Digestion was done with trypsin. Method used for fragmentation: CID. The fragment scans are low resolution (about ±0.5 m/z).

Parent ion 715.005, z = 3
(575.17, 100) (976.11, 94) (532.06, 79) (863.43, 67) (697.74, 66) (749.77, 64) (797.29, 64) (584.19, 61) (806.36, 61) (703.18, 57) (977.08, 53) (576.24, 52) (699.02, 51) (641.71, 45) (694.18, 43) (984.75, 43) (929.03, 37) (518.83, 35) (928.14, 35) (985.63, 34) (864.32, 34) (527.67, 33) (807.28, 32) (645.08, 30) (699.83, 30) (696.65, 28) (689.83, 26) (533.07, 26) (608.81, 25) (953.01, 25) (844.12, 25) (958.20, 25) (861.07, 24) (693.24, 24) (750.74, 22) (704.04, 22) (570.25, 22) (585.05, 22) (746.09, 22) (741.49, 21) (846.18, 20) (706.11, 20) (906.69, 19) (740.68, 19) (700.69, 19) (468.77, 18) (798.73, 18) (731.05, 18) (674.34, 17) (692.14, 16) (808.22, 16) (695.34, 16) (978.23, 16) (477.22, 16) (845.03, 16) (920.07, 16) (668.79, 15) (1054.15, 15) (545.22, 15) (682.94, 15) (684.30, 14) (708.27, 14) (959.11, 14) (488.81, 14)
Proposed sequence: NALHDC[Carbamidomethyl]LETIDDTLDELR
Confidence in the match: high
Close rivals: n/a
Modified residues: carbamidomethylation on C6; Matched intensity: 41%; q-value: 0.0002; Neutral mass: 2141.993 Da; Stretches of unproven order: N1-E8, D15-E16
Peaks accounted for: b8^2 477.22, b9^2 527.67, y4 532.06, y9^2 545.22, b10^2 584.19, b11^2 641.71, y5 645.08, b12^2 699.02, y6 746.09, b13^2 749.77, y13^2 or b14-H2O^2 797.29, b14^2 806.36, y7 861.07, b16^2 928.14, y8-H2O 958.20, y8-H2O isotope 959.11, y8 976.11, y8 isotope 977.08, b17^2 984.75, b9 1054.15